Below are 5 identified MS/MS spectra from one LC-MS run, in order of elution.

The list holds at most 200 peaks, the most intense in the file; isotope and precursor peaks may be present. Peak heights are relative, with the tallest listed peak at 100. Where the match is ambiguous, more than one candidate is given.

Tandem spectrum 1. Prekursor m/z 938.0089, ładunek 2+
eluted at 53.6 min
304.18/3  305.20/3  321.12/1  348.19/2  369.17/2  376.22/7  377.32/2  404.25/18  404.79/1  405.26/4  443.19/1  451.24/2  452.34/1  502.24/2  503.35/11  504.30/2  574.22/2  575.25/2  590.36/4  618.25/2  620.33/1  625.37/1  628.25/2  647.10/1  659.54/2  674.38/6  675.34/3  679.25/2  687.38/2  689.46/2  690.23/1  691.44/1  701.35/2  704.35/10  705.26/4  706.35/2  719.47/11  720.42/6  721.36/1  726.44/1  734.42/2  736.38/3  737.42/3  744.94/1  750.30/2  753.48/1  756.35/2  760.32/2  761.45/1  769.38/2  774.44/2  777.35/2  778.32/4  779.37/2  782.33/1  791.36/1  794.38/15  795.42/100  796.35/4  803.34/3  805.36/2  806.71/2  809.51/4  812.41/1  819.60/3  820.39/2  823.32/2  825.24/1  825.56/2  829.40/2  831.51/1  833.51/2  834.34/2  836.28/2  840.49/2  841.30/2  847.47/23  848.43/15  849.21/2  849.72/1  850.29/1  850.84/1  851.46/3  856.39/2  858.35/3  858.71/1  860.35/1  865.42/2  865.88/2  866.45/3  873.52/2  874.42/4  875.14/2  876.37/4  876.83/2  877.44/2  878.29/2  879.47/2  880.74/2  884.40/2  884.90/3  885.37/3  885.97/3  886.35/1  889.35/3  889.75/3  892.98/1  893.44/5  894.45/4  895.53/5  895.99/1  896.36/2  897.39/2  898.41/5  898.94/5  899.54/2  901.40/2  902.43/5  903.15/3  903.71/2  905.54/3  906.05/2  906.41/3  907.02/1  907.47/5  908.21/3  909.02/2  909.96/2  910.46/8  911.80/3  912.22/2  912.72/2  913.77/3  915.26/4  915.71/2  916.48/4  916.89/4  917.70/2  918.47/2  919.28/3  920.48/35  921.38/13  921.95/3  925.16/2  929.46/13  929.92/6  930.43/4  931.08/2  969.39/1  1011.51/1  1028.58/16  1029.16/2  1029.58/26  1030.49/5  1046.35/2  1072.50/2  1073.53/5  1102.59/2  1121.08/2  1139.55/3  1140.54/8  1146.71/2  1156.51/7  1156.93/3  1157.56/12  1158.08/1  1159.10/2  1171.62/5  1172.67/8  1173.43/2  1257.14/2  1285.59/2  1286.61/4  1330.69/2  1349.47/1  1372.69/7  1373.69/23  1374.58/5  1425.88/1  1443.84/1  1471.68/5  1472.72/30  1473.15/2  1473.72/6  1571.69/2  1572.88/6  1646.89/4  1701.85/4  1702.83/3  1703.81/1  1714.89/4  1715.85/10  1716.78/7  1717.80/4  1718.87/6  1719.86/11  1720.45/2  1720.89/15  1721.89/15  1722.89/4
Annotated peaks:
- 304.18: y2
- 704.35: y6
- 803.34: y7
- 1028.58: y9
- 1156.51: y10
- 1285.59: y11
- 1372.69: y12
- 1471.68: y13
- 404.25: b1
- 503.35: b2
- 590.36: b3
- 719.47: b4
- 847.47: b5
- 1171.62: b8
- 1139.55: y10-NH3
- 376.22: a1
- 504.30: b2 M+1
- 705.26: y6 M+1
- 720.42: b4 M+1
- 848.43: b5 M+1
Top candidate: [TMTpro]-VVSEQPQVGTLEER
Estimated probability: 0.99
Molecular formula: C74[13C]7H136N20[15N]2O28
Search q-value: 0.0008
Measured neutral mass: 1874.003 Da
Order not shown by the fragments: P6-Q7, G9-E12, E13-R14

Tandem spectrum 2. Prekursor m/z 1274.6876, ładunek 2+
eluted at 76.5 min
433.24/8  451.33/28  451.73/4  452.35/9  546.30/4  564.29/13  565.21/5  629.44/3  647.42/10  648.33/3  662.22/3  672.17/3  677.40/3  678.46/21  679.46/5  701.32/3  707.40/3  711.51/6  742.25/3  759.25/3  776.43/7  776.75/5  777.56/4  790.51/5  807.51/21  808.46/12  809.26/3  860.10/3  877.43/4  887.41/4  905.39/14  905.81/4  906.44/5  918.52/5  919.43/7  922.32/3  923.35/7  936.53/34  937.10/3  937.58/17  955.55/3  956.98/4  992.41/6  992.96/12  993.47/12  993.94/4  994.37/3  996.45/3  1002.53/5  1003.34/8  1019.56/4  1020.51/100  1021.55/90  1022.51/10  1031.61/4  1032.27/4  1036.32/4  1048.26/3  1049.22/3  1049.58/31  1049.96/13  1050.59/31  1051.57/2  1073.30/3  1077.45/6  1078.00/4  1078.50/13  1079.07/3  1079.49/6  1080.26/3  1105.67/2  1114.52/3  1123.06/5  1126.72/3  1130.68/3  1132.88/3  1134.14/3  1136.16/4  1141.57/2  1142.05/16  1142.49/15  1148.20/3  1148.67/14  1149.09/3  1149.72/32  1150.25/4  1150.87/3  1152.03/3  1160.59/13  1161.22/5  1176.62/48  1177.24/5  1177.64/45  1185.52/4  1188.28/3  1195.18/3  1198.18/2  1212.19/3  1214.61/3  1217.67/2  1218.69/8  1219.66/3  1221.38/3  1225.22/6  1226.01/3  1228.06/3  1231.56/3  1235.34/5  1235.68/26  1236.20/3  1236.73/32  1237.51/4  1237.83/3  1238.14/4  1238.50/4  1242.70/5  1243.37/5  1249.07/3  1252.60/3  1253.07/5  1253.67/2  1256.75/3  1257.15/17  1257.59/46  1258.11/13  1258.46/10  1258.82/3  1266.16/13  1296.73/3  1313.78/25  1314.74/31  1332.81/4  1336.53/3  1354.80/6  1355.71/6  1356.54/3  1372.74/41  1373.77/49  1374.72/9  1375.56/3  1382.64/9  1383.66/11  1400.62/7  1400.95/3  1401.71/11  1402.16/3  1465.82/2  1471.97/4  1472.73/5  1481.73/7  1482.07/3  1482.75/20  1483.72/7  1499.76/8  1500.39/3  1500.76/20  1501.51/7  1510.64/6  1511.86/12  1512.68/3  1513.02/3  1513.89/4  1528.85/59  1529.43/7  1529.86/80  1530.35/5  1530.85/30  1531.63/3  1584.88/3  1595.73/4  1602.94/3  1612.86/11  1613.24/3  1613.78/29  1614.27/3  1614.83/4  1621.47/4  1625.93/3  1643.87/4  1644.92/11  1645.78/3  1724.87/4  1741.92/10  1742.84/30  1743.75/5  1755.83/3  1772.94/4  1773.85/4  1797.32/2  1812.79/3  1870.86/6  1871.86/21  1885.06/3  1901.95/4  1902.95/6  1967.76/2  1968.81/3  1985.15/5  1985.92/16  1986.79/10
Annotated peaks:
- 451.33: y1
- 564.29: y2
- 678.46: y3
- 807.51: y4
- 936.53: y5
- 1049.58: y6
- 1148.67: y7
- 1235.68: y8
- 1372.74: y9
- 1528.85: y11
- 1643.87: y12
- 1772.94: y13
- 1901.95: y14
- 433.24: b1
- 647.42: b3
- 776.43: b4
- 905.39: b5
- 1020.51: b6
- 1077.45: b7
- 1176.62: b8
- 1313.78: b9
- 1400.62: b10
- 1499.76: b11
- 1612.86: b12
- 1741.92: b13
- 1870.86: b14
- 790.51: y4-NH3
- 918.52: y5-H2O
- 1031.61: y6-H2O
- 1130.68: y7-H2O
- 1217.67: y8-H2O
- 1218.69: y8-NH3
- 1354.80: y9-H2O
- 1355.71: y9-NH3
- 1511.86: y11-NH3
- 1625.93: y12-H2O
- 1985.92: y15-NH3
- 629.44: b3-H2O
- 1002.53: b6-H2O
- 1003.34: b6-NH3
- 1296.73: b9-NH3
- 1382.64: b10-H2O
- 1383.66: b10-NH3
- 1481.73: b11-H2O
- 1482.75: b11-NH3
- 1724.87: b13-NH3
- 992.96: b15++ or y15-H2O++
- 565.21: y2 M+1
- 648.33: b3 M+1
- 679.46: y3 M+1
- 808.46: y4 M+1
- 1219.66: y8-NH3 M+1
- 1356.54: y9-NH3 M+1
- 1483.72: b11-NH3 M+1
- 1512.68: y11-NH3 M+1
- 1773.85: y13 M+1
- 1902.95: y14 M+1
- 1986.79: y15-NH3 M+1
Top candidate: [TMTpro]-QLTEEDGVHSVIEENIK[TMTpro]
Estimated probability: 0.99
Molecular formula: C98[13C]14H184N24[15N]4O38
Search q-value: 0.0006
Measured neutral mass: 2547.361 Da
Order not shown by the fragments: L2-T3

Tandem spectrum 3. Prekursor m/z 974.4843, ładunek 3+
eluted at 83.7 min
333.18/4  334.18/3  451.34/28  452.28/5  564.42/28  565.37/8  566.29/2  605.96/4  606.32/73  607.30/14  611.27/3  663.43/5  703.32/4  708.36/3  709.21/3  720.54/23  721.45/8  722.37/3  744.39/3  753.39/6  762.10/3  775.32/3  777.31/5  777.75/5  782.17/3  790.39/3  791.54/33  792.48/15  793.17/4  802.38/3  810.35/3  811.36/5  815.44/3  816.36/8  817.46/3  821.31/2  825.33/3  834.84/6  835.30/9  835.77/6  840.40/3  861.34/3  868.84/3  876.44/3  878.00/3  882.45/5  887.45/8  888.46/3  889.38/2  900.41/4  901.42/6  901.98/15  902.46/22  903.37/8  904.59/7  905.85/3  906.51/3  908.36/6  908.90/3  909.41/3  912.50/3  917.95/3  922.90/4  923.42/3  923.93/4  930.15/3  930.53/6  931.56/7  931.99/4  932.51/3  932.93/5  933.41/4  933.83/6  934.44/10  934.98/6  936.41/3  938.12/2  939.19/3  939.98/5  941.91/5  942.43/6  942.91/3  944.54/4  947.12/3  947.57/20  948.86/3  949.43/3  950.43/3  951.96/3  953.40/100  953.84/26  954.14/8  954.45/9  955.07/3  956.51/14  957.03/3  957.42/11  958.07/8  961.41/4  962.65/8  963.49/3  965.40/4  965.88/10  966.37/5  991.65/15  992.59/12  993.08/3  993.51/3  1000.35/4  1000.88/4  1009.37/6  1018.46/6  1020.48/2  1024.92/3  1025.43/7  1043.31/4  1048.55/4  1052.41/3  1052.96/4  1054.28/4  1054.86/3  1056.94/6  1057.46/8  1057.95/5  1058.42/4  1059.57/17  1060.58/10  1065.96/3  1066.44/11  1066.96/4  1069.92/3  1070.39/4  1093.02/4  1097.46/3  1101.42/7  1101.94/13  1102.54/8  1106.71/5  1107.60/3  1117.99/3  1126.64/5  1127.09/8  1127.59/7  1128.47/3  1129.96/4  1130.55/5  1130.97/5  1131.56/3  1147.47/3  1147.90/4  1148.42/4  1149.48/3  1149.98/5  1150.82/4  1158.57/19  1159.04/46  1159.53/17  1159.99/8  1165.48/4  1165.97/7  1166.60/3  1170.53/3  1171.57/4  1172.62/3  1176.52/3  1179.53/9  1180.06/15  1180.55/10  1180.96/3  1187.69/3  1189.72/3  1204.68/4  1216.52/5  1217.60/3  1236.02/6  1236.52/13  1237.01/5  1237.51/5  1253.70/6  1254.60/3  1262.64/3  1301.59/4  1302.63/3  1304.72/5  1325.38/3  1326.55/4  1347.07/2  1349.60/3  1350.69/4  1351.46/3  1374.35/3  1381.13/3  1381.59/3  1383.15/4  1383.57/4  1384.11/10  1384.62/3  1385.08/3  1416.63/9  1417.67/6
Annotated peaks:
- 451.34: y1
- 564.42: y2
- 720.54: y4
- 791.54: y5
- 991.65: y7
- 1106.71: y8
- 1253.70: y9
- 1159.04: y19++
- 606.32: b3
- 887.45: b6
- 944.54: b7
- 1059.57: b8
- 1187.69: b9
- 1416.63: b11
- 835.30: b13++
- 965.88: b15++
- 1066.44: b17++
- 1179.53: b20++
- 1236.52: b21++
- 452.28: y1 M+1
- 565.37: y2 M+1
- 607.30: b3 M+1
- 721.45: y4 M+1
- 792.48: y5 M+1
- 888.46: b6 M+1
- 1060.58: b8 M+1
- 1107.60: y8 M+1
- 1254.60: y9 M+1
- 1417.67: b11 M+1
Top candidate: [TMTpro]-GEDPLAGDQNDHDM[Oxidation]DSIAGVLK[TMTpro]
Estimated probability: 0.99
Molecular formula: C110[13C]14H199N29[15N]4O45S
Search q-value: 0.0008
Measured neutral mass: 2920.431 Da
Order not shown by the fragments: G1-D3, P4-A6, N10-D11, H12-D13, S16-I17, G19-V20

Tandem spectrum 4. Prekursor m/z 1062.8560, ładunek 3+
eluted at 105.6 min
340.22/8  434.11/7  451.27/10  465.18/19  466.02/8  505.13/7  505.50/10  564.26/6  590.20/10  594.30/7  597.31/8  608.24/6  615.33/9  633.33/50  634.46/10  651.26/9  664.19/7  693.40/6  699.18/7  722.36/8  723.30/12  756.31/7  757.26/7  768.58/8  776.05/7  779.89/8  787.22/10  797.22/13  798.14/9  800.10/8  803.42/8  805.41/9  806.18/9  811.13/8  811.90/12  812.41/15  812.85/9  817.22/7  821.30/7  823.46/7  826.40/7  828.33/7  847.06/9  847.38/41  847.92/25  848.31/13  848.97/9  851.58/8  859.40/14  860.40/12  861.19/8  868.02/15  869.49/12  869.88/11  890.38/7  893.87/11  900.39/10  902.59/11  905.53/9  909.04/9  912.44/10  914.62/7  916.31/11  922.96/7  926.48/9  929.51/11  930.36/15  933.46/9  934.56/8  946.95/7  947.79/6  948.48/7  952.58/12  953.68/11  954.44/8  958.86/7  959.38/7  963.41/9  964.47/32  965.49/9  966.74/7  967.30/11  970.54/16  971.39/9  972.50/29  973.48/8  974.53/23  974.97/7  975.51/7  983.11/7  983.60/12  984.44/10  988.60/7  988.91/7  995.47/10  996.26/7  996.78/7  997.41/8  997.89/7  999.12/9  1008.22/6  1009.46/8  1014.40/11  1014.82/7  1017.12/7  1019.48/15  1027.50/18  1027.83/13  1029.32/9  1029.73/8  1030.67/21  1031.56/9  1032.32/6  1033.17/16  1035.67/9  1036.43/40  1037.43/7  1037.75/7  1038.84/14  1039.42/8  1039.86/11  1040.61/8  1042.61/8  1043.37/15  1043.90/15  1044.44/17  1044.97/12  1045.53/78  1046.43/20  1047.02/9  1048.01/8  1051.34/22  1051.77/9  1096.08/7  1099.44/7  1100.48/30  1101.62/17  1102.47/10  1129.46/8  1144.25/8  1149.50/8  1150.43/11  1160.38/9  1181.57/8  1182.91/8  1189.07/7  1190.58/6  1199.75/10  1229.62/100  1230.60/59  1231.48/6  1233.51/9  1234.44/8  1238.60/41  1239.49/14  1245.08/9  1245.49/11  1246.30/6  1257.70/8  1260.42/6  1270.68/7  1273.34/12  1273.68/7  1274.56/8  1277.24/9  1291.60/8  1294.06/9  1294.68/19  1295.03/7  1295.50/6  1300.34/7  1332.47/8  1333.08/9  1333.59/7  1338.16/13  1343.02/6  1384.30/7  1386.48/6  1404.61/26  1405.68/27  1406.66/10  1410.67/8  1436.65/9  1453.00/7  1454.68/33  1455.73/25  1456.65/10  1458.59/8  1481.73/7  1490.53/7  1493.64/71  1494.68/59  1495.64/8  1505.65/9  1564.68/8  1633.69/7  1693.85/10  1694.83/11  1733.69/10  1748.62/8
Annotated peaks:
- 1027.50: y10
- 1238.60: y13
- 1493.64: y16
- 1564.68: y17
- 633.33: b3
- 859.40: b5
- 972.50: b6
- 1100.48: b7
- 1229.62: b8
- 1454.68: b10
- 1693.85: b13
- 847.38: b13++
- 974.97: b16++
- 1009.46: y10-H2O
- 615.33: b3-H2O or b8++
- 634.46: b3 M+1
- 973.48: b6 M+1
- 1101.62: b7 M+1
- 1230.60: b8 M+1
- 1239.49: y13 M+1
- 1455.73: b10 M+1
- 1494.68: y16 M+1
- 1694.83: b13 M+1
Top candidate: [TMTpro]-EAQPELQEPQPAAPGTPGGFSEVM[Oxidation]GSALA
Estimated probability: 0.90
Molecular formula: C132[13C]7H217N33[15N]2O48S
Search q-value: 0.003
Measured neutral mass: 3185.546 Da
Order not shown by the fragments: E1-Q3, P4-E5, P9-Q10, P11-A12, P14-T16, P17-G19, F20-A29

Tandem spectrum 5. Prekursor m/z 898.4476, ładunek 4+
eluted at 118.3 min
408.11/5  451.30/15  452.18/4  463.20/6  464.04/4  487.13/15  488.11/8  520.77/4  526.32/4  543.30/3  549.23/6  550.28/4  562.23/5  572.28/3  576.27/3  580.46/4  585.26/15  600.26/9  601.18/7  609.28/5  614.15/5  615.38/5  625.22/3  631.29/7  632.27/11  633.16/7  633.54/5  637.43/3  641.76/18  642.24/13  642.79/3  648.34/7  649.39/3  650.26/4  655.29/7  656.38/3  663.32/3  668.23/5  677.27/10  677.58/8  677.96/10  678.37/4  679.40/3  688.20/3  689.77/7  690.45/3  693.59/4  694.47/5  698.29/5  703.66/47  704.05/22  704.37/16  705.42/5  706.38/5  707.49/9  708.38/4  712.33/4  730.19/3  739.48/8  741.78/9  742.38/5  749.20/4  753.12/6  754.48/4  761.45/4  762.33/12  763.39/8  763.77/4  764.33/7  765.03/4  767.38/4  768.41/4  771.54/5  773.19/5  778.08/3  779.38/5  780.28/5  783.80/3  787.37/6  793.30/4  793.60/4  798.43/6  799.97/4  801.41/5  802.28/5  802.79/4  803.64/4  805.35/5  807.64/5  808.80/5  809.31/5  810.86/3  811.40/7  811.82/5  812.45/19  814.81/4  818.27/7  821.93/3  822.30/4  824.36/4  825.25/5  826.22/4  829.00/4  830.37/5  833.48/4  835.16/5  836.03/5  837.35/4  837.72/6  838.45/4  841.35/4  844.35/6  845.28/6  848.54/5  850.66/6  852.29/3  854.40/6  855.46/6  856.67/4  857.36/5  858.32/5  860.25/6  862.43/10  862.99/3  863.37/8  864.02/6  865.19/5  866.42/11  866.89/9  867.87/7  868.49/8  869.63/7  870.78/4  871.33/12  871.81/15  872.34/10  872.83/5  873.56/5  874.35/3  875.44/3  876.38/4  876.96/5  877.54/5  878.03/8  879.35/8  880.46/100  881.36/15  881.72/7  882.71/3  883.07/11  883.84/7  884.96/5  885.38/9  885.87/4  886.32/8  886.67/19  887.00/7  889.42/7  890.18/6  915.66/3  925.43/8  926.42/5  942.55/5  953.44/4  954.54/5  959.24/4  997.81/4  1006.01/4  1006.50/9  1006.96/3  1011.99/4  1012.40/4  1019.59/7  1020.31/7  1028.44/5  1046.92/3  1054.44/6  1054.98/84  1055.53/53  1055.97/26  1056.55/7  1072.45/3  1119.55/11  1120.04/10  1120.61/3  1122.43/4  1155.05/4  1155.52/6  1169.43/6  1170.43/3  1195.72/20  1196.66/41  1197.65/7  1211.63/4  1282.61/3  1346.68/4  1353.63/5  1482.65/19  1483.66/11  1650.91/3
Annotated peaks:
- 451.30: y1
- 754.48: y3
- 632.27: y8++
- 1006.50: y14++
- 1054.98: y15++
- 703.66: y15+++
- 1119.55: y16++
- 562.23: b3
- 762.33: b5
- 925.43: b6
- 1169.43: b8
- 585.26: b8++
- 1282.61: b9
- 1353.63: b10
- 1482.65: b11
- 452.18: y1 M+1
- 926.42: b6 M+1
- 1170.43: b8 M+1
- 1483.66: b11 M+1
Top candidate: [TMTpro]-DAAAEYDELAEPQDFQDDPDIIAFRK[TMTpro]
Estimated probability: 0.99
Molecular formula: C147[13C]14H242N34[15N]4O54
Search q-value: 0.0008
Measured neutral mass: 3589.761 Da
Order not shown by the fragments: D1-A3, A4-E5, D7-E8, Q13-D18, P19-A23, F24-R25

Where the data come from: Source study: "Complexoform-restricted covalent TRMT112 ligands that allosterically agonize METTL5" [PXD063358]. The sample was taken from Homo sapiens. Recorded for this sample: strain: Ramos; material: cells; extract: streptavidin enrichment of probe-labelled proteins (protein-directed ABPP); method: TMT multiplex, MS3, Orbitrap; multiplexed conditions: DMSO or competitors FWG-1A, FWG-1B, FWG-2A, FWG-2B (50 µM, 3 h) followed by alkyne probes FWG-3A, FWG-3B, FWG-4A, FWG-4B (10 µM, 1 h); fraction: 04. Protease: trypsin. Fragmentation by CID. Fragment masses are of low resolution, good to about 0.5 m/z.